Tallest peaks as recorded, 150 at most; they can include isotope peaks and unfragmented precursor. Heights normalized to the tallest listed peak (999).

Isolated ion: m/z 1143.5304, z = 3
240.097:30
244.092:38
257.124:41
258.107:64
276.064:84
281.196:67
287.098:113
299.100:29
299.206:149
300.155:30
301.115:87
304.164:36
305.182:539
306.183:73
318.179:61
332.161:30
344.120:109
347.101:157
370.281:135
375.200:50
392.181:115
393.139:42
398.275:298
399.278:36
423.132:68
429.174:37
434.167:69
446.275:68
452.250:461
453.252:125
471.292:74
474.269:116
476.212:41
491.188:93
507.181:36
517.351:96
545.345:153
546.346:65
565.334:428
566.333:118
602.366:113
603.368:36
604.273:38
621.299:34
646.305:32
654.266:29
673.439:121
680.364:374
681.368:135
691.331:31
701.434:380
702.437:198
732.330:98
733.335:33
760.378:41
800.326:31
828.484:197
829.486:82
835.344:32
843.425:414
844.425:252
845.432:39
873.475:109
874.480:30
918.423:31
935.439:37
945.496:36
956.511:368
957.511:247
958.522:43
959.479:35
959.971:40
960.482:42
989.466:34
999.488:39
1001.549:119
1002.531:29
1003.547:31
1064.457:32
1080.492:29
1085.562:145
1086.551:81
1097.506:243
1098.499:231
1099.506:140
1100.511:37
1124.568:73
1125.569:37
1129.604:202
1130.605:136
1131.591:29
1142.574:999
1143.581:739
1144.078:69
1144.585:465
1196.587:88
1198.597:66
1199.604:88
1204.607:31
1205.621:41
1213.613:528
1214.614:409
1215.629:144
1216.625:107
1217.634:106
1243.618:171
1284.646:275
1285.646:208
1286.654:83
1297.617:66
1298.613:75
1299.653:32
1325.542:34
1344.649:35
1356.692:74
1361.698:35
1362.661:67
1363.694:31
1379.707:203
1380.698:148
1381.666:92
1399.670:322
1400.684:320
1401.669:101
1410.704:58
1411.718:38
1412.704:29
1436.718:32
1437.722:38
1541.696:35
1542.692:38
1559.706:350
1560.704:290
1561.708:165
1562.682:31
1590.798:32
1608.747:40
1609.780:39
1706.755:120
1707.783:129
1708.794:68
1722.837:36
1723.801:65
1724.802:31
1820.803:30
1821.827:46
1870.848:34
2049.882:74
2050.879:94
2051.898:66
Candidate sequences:
1) KVAVFGVGDQQSYGD[Carbamidomethyl]NFC[Carbamidomethyl]DAAGELYDLFSAK | 85%
2) anything else | 15%
Chemical formula: C152H222N38O51S; Precursor mass error: +0.8 ppm; Cleavages seen: 23 of 30; Protein's organism: Phaeodactylum tricornutum; Precursor neutral mass: 3427.569 Da
Explained peaks: y3 at 305.182; y4 at 452.250; y5 at 565.334; y6 at 680.364; y7 at 843.425; y8 at 956.511; y9 at 1085.562; y11 at 1213.613; y12 at 1284.646; y13 at 1399.670; y14 at 1559.706; y15 at 1706.755; y16 at 1820.803; y18 at 2049.882; b3 at 299.206; b4 at 398.275; b5 at 545.345; b6 at 602.366; b7 at 701.434; b9 at 873.475; b10 at 1001.549; b11 at 1129.604; b13 at 1379.707; b14 at 1436.718; b15 at 1608.747; b16 at 1722.837; b17 2+ at 935.439; b28 2+ at 1562.682; y10-H2O at 1124.568; y11-NH3 at 1196.587; y13-H2O at 1381.666; y13-H2O 2+ at 691.331; y14-H2O at 1541.696; y14-NH3 at 1542.692; b3-H2O at 281.196; b12-NH3 at 1199.604; b13-H2O at 1361.698; b13-NH3 at 1362.661; b19-NH3 2+ at 1064.457; a4 at 370.281; a5 at 517.351; a7 at 673.439; int(DQ) at 244.092; int(QQ) at 257.124; int(DAA) at 258.107; int(C[Carbamidomethyl]D) at 276.064; int(D[Carbamidomethyl]N) at 287.098; int(GEL) at 300.155; int(GDQ) at 301.115; int(VFG) at 304.164; int(AVF) at 318.179; int(GD[Carbamidomethyl]N) at 344.120; int(C[Carbamidomethyl]DA) at 347.101; int(AVFG) at 375.200; int(LYD) at 392.181; int(YGD[Carbamidomethyl]) at 393.139; int(FC[Carbamidomethyl]D) at 423.132; int(GDQQ) at 429.174; int(D[Carbamidomethyl]NF) at 434.167; int(GD[Carbamidomethyl]NF) at 491.188; int(YGD[Carbamidomethyl]N) at 507.181; y3 isotope at 306.183; b4 isotope at 399.278; y4 isotope at 453.252; b5 isotope at 546.346; y5 isotope at 566.333; b6 isotope at 603.368; y6 isotope at 681.368; b7 isotope at 702.437; y7 isotope at 844.425; y7 2nd isotope at 845.432; b9 isotope at 874.480; y8 isotope at 957.511; y8 2nd isotope at 958.522; y10-H2O isotope at 1125.569; b11 isotope at 1130.605; y11 isotope at 1214.614; y12 isotope at 1285.646; y12 2nd isotope at 1286.654; y13 isotope at 1400.684; b14 isotope at 1437.722; y14 isotope at 1560.704; y14 2nd isotope at 1561.708; y18 isotope at 2050.879; y18 2nd isotope at 2051.898

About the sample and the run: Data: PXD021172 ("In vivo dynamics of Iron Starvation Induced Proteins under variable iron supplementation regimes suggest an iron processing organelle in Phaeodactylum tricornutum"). The biological material was derived from Phaeodactylum tricornutum. The protease here was trypsin. Spectra were acquired on Q Exactive Plus.